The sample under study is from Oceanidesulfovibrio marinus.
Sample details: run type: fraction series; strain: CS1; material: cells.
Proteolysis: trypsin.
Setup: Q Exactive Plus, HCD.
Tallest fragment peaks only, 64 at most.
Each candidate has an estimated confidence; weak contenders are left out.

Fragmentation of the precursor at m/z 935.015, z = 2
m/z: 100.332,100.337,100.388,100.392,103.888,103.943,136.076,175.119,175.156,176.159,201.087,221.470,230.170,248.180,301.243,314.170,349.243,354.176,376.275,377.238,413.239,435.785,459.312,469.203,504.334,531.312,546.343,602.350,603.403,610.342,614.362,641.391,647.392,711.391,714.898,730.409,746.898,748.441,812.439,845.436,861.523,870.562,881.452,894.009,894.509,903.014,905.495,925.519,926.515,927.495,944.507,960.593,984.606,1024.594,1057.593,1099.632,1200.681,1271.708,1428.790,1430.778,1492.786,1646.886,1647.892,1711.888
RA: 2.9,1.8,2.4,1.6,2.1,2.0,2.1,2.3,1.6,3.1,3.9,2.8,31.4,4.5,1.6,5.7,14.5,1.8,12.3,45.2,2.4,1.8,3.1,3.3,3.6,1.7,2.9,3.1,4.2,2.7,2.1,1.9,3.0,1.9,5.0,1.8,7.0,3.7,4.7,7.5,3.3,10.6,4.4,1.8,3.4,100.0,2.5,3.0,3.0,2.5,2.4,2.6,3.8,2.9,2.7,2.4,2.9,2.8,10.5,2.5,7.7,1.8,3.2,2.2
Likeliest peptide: [TMT6plex]-FPGAQDVLTTSM[Oxidation]K[TMT6plex]
Certainty: 99%
Lower-ranked matches: none
Molecular formula: C77[13C]8H139N17[15N]2O25S
Theoretical neutral mass: 1868.0119 Da
Explained intensity: 74%
Cleavages seen: 10 of 12
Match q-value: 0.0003
Order not shown by the fragments: P2-G3, S11-M12
Identified fragments:
mz,ion
903.014,parent-CH4SO²⁺
377.238,b1
230.170,whole tag
349.243,a1
376.275,y1
1428.790,y12-CH4SO
1492.786,y12
845.436,b6
746.898,y12²⁺
714.898,y12-CH4SO²⁺
812.439,y5
748.441,y5-CH4SO
469.203,int. PGAQD
861.523,y6-CH4SO
602.350,b4
459.312,y2-CH4SO
926.515,y6 iso1
925.519,y6
647.392,y4-CH4SO
1024.594,y7
546.343,y3-CH4SO
610.342,y3
1057.593,b8
960.593,y7-CH4SO
944.507,b7
711.391,y4
730.409,b5
354.176,int. PGAQ
531.312,b3